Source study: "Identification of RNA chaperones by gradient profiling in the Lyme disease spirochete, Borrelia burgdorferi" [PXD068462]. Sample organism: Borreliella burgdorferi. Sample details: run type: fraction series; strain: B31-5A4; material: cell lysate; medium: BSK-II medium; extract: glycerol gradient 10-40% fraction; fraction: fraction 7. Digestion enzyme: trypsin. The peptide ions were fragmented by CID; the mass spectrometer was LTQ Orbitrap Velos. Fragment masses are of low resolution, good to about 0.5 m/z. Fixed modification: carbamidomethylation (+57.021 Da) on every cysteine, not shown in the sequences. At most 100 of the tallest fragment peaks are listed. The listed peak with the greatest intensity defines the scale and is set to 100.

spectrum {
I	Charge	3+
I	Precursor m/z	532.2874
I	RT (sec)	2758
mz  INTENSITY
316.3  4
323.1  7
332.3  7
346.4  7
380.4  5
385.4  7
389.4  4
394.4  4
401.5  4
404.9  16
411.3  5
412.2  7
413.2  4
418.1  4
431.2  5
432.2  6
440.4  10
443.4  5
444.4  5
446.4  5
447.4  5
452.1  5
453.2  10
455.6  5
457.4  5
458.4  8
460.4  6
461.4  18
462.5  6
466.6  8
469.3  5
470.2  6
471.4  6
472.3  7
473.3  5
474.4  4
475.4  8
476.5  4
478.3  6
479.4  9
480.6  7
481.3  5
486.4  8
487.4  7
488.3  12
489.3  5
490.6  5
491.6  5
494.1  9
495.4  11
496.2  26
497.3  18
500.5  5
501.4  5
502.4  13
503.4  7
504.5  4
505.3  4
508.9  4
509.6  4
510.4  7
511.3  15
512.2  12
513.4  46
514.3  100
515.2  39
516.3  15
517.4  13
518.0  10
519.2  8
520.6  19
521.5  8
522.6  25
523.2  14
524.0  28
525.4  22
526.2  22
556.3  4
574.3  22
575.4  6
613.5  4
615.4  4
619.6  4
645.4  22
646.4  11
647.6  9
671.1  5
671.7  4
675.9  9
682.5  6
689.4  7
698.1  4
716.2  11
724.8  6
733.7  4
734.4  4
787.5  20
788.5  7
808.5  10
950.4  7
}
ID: TEREVTAYALDKAK (prob. 99%)
Modified residues: none; Molecular formula: C69H115N19O24; Calculated monoisotopic mass: 1593.8362 Da; Mass error: +2.6 ppm; Backbone bonds with an ion: 6 of 13; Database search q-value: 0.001; Protein match: Probable M18 family aminopeptidase 1 (apeA, P0C925); Species: Borreliella burgdorferi; Observed mass: 1593.840 Da
Assignments: 404.9 -> y7^2, 440.4 -> y8^2, 461.4 -> y4, 462.5 -> y4 13C, 502.4 -> b9-18^2, 511.3 -> b9^2, 574.3 -> y5, 575.4 -> y5 13C, 615.4 -> b5, 645.4 -> y6, 646.4 -> y6 13C, 787.5 -> b7, 788.5 -> b7 13C, 808.5 -> y7, 950.4 -> b8